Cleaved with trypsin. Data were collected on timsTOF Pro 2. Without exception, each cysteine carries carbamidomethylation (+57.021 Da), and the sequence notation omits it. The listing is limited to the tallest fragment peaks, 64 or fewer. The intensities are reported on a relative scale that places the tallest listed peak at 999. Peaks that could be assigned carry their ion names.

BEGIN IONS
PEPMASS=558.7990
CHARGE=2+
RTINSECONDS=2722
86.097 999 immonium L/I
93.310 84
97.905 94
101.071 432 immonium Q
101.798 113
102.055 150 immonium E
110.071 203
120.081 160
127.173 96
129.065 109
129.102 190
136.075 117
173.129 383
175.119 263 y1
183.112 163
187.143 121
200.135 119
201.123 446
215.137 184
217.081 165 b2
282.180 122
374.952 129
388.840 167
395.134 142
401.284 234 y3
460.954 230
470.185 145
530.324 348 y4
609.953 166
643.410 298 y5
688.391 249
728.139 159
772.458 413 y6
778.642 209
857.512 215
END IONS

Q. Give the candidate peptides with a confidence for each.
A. TDQEIEILR
Est. probability: 99%

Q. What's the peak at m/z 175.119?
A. m/z 175.119 is labelled y1, which refers to the last residue (R), charge 1+.

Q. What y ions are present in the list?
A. y1, y3, y4, y5 and y6.